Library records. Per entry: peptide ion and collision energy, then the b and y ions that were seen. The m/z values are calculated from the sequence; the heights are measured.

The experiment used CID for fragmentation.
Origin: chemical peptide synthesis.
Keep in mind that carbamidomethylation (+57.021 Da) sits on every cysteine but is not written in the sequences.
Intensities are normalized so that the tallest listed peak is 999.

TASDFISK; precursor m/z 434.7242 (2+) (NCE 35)
m/z 147.113 (I 310) = y1, m/z 173.092 (I 90) = b2, m/z 234.145 (I 270) = y2, m/z 260.124 (I 60) = b3
m/z 347.229 (I 949) = y3, m/z 348.682 (I 100) = y6^2+, m/z 375.151 (I 30) = b4, m/z 384.200 (I 20) = y7^2+
m/z 494.297 (I 120) = y4, m/z 522.219 (I 999) = b5, m/z 609.324 (I 170) = y5, m/z 635.304 (I 589) = b6
m/z 696.356 (I 220) = y6, m/z 722.336 (I 619) = b7, m/z 767.393 (I 10) = y7

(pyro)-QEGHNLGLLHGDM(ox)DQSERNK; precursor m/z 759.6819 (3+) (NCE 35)
m/z 241.082 (I 10) = b2, m/z 261.156 (I 20) = y2, m/z 381.199 (I 80) = y6^2+, m/z 417.257 (I 120) = y3
m/z 435.162 (I 350) = b4, m/z 438.712 (I 10) = y7^2+, m/z 512.230 (I 310) = y8^2+, m/z 541.773 (I 140) = b10^2+
m/z 546.299 (I 30) = y4, m/z 549.205 (I 639) = b5, m/z 569.743 (I 30) = y9^2+, m/z 570.283 (I 130) = b11^2+
m/z 598.254 (I 370) = y10^2+, m/z 627.797 (I 400) = b12^2+, m/z 633.331 (I 200) = y5, m/z 662.289 (I 589) = b6
m/z 666.784 (I 330) = y11^2+, m/z 701.314 (I 140) = b13^2+, m/z 719.311 (I 250) = b7, m/z 723.326 (I 220) = y12^2+
m/z 761.390 (I 20) = y6, m/z 779.868 (I 90) = y13^2+, m/z 808.378 (I 999) = y14^2+, m/z 822.857 (I 60) = b15^2+
m/z 832.395 (I 440) = b8, m/z 864.920 (I 579) = y15^2+, m/z 866.373 (I 220) = b16^2+, m/z 876.417 (I 80) = y7
m/z 921.942 (I 919) = y16^2+, m/z 930.894 (I 50) = b17^2+, m/z 945.479 (I 440) = b9, m/z 1008.945 (I 50) = b18^2+
m/z 1018.982 (I 50) = y18^2+, m/z 1023.452 (I 160) = y8, m/z 1065.967 (I 90) = b19^2+, m/z 1082.538 (I 180) = b10
m/z 1083.503 (I 100) = y19^2+, m/z 1138.479 (I 40) = y9, m/z 1139.559 (I 40) = b11, m/z 1195.501 (I 210) = y10
m/z 1254.586 (I 130) = b12, m/z 1332.560 (I 30) = y11, m/z 1516.649 (I 20) = b14

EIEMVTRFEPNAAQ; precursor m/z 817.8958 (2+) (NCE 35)
m/z 500.246 (I 659) = y5, m/z 602.285 (I 20) = b5, m/z 629.289 (I 70) = y6, m/z 696.832 (I 20) = y12^2+
m/z 703.333 (I 10) = b6, m/z 709.343 (I 90) = b12^2+, m/z 744.861 (I 190) = b13^2+, m/z 753.375 (I 20) = y13^2+
m/z 776.357 (I 70) = y7, m/z 859.434 (I 100) = b7, m/z 932.458 (I 40) = y8, m/z 1006.503 (I 120) = b8
m/z 1033.506 (I 70) = y9, m/z 1132.575 (I 20) = y10, m/z 1135.545 (I 999) = b9, m/z 1232.598 (I 10) = b10
m/z 1263.615 (I 10) = y11, m/z 1346.641 (I 20) = b11, m/z 1417.678 (I 90) = b12, m/z 1488.715 (I 100) = b13